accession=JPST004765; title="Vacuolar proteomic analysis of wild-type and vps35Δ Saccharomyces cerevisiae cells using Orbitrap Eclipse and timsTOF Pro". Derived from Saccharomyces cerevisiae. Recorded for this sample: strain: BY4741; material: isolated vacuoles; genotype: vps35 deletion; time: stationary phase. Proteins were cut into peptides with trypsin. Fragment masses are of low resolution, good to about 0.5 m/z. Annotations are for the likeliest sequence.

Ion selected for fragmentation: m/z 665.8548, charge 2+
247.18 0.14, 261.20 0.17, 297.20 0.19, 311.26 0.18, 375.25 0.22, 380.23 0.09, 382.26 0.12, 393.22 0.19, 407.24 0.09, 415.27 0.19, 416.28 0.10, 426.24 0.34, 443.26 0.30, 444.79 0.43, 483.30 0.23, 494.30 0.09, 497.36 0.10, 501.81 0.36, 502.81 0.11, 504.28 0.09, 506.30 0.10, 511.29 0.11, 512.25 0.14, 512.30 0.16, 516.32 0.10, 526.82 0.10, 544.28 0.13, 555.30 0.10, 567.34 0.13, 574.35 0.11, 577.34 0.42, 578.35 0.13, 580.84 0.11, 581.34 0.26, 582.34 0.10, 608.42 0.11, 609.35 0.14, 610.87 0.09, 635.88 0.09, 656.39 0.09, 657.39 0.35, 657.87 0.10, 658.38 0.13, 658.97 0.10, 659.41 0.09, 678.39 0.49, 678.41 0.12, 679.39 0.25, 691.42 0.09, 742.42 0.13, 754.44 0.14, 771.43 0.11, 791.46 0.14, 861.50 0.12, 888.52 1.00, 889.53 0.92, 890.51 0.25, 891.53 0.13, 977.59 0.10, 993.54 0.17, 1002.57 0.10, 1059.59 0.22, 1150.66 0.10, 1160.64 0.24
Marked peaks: 393.22 -> y3 +MDK | 506.30 -> y4 +L | 577.34 -> y5 +A | 678.39 -> y6 +T | 791.46 -> y7 +L | 888.52 -> y8 +P | 444.79 -> y8^2 | 1002.57 -> y9 +N | 501.81 -> y9^2 | 1059.59 -> y10 +G | 1160.64 -> y11 +T | 580.84 -> y11^2 | 443.26 -> b5 | 754.44 -> b8 +PLT | 375.25 -> y3-H2O | 311.26 -> b4-H2O | 426.24 -> b5-NH3 | 415.27 -> a5 | 578.35 -> y5 13C
First choice: GITGNPLTALMDK
Conf.: very high, 99%
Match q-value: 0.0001
Species: Saccharomyces cerevisiae
Residues the ladder does not order: G1-I2, M11-K13